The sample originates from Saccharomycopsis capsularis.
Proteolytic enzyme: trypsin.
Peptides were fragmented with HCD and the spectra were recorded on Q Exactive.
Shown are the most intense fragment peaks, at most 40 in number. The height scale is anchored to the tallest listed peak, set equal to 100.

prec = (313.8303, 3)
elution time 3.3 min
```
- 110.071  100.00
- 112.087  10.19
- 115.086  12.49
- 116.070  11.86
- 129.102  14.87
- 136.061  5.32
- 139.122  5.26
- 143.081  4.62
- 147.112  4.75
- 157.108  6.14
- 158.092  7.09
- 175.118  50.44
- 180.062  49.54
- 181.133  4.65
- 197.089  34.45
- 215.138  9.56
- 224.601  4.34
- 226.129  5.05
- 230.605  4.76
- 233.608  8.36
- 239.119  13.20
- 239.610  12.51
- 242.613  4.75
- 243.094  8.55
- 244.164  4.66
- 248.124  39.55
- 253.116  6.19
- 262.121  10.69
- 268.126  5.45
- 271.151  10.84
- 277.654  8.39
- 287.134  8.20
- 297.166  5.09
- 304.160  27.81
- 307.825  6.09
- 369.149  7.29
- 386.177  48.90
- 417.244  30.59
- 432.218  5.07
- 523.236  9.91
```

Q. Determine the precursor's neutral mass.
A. 938.469 Da = 3 × (m/z − 1.00728).

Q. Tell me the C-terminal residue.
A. Residue: arginine (R).

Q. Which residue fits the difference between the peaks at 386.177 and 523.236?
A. The spacing comes out at 137.059. That corresponds to histidine (H), residue mass 137.059.

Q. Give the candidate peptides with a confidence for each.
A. RNDHLER (near certain, 99%)

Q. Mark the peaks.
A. 110.071 is imm(H); 112.087 is imm(R-NH3); 157.108 is y1-H2O; 158.092 is y1-NH3; 175.118 is y1; 253.116 is b4-H2O++; 262.121 is b4++; 271.151 is b2; 277.654 is y4++; 287.134 is y2-NH3; 304.160 is y2; 307.825 is precursor-H2O+++; 369.149 is b3-NH3; 386.177 is b3; 417.244 is y3; 523.236 is b4

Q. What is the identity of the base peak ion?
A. The signal at m/z 110.071 is annotated imm(H): the immonium ion of histidine.

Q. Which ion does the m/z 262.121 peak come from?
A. It is b4++ at m/z 262.121: the first 4 residues (RNDH), charge 2+.